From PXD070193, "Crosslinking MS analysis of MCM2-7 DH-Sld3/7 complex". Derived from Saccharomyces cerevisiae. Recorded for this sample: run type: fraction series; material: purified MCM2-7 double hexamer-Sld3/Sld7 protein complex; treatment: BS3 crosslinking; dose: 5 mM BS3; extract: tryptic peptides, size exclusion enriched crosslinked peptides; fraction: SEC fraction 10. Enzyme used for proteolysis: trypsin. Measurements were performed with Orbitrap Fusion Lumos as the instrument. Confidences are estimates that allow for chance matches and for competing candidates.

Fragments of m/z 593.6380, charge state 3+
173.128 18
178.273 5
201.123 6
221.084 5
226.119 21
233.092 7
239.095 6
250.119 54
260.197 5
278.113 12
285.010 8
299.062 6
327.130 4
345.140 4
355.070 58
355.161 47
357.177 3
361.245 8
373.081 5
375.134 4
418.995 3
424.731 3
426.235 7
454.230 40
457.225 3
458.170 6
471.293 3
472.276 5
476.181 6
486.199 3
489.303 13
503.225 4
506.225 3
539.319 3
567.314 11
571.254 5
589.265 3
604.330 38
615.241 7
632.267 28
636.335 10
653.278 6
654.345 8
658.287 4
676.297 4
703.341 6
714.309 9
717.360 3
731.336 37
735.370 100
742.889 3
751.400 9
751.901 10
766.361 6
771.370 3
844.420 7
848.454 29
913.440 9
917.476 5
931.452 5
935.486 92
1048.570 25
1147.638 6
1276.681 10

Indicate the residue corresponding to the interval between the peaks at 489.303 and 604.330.
With a residue mass of 115.027, aspartate (D) matches the gap of 115.027.

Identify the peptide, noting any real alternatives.
NYPQEVISIMDQTIK (0.99)

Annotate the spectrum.
y_2	260.197
y_3	361.245
y_4	489.303
y_5	604.330
y_6	735.370
y_7	848.454
y_7^2	424.731
y_8	935.486
y_9	1048.570
y_10	1147.638
y_11	1276.681
y_13^2	751.400
b_2	278.113
b_4	503.225
b_5	632.267
b_6	731.336
b_7	844.420
b_8	931.452
y_4-H2O	471.293
y_4-NH3	472.276
y_6-H2O	717.360
y_8-H2O	917.476
y_13-NH3^2	742.889
b_4-NH3	486.199
b_5-NH3	615.241
b_6-NH3	714.309
b_8-H2O	913.440
a_2	250.119
a_6	703.341
IS-CO internal	173.128
IS internal	201.123
PQ internal	226.119
DQT-H2O internal	327.130
DQT internal	345.140
PQE internal	355.161
QEV internal	357.177
MDQ internal	375.134
PQEV internal	454.230
MDQT internal	476.181
PQEVI internal	567.314
PQEVIS internal	654.345
y_13^2 iso1	751.901

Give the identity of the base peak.
m/z: 735.370 | Ion: y_6 | Description: the last 6 residues (MDQTIK), charge 1+

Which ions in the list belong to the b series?
b2, b4, b5, b6, b7 and b8.

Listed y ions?
y2, y3, y4, y5, y6, y7, y8, y9, y10, y11 and y13.